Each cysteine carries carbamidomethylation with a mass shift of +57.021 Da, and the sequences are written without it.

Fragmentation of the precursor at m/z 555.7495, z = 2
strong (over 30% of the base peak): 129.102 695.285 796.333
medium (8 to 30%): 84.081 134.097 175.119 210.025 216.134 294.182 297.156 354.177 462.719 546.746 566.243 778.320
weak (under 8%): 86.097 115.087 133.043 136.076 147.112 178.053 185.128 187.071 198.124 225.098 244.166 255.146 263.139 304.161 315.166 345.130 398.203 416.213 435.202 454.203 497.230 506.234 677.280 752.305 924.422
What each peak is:
- 84.081: K-NH3 immonium
- 175.119: y1
- 187.071: b2
- 198.124: int(SK-H2O)
- 216.134: int(SK)
- 297.156: b3-H2O
- 304.161: y2
- 315.166: b3
- 398.203: b4-H2O
- 416.213: b4
- 435.202: y3
- 454.203: y7-NH3++
- 462.719: y7++
- 497.230: y8-H2O++
- 506.234: y8++
- 546.746: precursor-H2O++
- 566.243: y4
- 677.280: y5-H2O
- 695.285: y5
- 778.320: y6-H2O
- 796.333: y6
- 924.422: y7
Sequence: [Acetyl]-GSKTEMMER (prob. 99%)
PTMs: acetylation on the N-terminus | Theoretical neutral mass: 1109.4845 Da | Mass error: -0.1 ppm | Explained intensity: 59% | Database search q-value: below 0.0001 | Order not shown by the fragments: none

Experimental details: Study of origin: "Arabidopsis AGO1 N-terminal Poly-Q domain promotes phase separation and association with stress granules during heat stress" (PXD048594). Organism(s): Arabidopsis thaliana. Experimental condition: material: seedlings, GFP immunoprecipitate. Cleavage enzyme: trypsin. Analysis was carried out on Q Exactive Plus.